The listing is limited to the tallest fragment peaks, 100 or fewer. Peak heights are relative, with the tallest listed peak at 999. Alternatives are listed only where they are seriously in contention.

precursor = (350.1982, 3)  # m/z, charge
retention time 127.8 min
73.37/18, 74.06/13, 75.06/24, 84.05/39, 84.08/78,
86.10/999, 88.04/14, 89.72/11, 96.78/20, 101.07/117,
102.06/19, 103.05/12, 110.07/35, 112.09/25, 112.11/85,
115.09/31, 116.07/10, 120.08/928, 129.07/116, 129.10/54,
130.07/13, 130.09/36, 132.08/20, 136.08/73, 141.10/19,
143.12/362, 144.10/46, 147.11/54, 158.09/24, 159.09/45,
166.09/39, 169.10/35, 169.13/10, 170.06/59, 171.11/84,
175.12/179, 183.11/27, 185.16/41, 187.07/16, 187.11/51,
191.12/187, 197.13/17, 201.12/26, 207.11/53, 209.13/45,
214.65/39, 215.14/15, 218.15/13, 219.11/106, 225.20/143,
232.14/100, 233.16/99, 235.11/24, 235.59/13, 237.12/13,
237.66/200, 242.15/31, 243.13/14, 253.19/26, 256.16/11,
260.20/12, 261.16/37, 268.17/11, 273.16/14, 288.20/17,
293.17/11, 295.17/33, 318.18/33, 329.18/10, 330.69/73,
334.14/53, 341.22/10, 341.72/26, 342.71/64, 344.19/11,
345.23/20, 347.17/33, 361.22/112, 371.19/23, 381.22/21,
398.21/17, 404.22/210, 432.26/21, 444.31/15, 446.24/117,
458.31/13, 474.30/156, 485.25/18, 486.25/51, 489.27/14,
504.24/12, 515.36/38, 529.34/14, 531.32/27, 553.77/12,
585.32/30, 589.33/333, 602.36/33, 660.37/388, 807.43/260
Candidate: AGIFADLK(+58.01)R, probability 75%
Measured neutral mass: 1047.573 Da
Assignments:
- 175.12: y1
- 361.22: y2
- 474.30: y3
- 237.66: y3^2+
- 589.33: y4
- 295.17: y4^2+
- 660.37: y5
- 330.69: y5^2+
- 807.43: y6
- 404.22: y6^2+
- 489.27: y8^2+
- 129.07: b2
- 242.15: b3
- 158.09: y1-17
- 101.07: a2
- 344.19: precursor-18^3+
- 143.12: internal-GI-28
- 171.11: internal-GI
- 187.07: internal-AD
- 191.12: internal-FA-28
- 219.11: internal-FA
- 233.16: internal-IF-28
- 261.16: internal-IF
- 318.18: internal-GIF
- 334.14: internal-FAD
- 486.25: internal-ADLK(+58.01)
- 86.10: L/I immonium
- 88.04: D immonium
- 112.09: R-17 immonium
- 120.08: F immonium

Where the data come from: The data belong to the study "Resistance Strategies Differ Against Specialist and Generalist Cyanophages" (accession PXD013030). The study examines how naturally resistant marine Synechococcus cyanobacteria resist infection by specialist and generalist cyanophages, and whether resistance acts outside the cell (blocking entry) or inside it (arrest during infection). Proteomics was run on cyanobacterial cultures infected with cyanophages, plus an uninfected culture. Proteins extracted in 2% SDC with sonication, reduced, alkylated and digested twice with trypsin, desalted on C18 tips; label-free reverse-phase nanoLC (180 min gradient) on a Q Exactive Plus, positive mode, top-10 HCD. Experimental condition: organism: Synechococcus; treatment: cyanophage infection. Proteins were proteolysed with trypsin. The experiment used HCD for fragmentation.